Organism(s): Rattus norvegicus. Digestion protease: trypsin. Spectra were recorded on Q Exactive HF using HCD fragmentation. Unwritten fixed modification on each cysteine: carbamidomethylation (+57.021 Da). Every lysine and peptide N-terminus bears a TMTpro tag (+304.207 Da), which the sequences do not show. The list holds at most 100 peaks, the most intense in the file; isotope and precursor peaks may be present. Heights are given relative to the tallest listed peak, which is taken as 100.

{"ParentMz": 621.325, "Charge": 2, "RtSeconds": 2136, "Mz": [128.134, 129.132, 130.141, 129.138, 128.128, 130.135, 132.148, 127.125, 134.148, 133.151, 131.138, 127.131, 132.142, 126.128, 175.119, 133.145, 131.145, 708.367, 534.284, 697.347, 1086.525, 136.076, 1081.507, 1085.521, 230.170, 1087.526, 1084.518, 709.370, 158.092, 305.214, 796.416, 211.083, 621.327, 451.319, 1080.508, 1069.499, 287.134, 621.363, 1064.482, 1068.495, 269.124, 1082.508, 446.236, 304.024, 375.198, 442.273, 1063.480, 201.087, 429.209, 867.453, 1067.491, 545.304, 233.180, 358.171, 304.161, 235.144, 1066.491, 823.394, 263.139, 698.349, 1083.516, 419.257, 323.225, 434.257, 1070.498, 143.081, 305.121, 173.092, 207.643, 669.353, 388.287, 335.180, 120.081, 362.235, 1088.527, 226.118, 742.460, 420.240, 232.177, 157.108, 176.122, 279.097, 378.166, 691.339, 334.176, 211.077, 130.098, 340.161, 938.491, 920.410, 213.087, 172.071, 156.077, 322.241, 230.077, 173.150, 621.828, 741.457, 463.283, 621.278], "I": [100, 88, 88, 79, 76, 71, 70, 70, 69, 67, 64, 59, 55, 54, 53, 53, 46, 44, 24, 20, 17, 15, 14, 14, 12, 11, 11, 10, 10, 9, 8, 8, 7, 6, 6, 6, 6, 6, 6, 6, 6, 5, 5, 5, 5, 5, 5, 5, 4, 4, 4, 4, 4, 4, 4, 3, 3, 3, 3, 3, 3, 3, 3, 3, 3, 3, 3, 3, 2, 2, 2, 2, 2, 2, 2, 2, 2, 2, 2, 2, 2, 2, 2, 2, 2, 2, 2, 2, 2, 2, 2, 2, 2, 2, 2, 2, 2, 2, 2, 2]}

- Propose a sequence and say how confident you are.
  NDYVAAER
Probability: 99%

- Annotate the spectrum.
  reporter ion (126.128), reporter ion (127.125), reporter ion (127.131), reporter ion (128.128), reporter ion (128.134), reporter ion (129.132), reporter ion (129.138), reporter ion (130.135), reporter ion (130.141), reporter ion (131.138), reporter ion (131.145), reporter ion (132.142), reporter ion (132.148), reporter ion (133.145), reporter ion (133.151), reporter ion (134.148), Imm-Y (136.076), internal AA (143.081), y1-H2O (157.108), y1-NH3 (158.092), internal AE-CO (173.092), y1 (175.119), y1 isotope (176.122), internal AE (201.087), internal YV-CO (235.144), internal YV (263.139), internal DY (279.097), y2-NH3 (287.134), y2 (304.161), cleaved tag (305.214), internal YVA (334.176), y3-NH3 (358.171), y3 (375.198), internal DYV (378.166), b1 (419.257), y4-NH3 (429.209), y4 (446.236), b2 (534.284), y5 (545.304), precursor++ (621.327), precursor++ isotope (621.828), a3 (669.353), y6-NH3 (691.339), b3 (697.347), b3 isotope (698.349), y6 (708.367), y6 isotope (709.370), b4 (796.416), y7 (823.394), b5 (867.453), b6 (938.491)

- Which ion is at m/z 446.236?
  m/z 446.236 is due to y4, that is, the last 4 residues (AAER), charge 1+.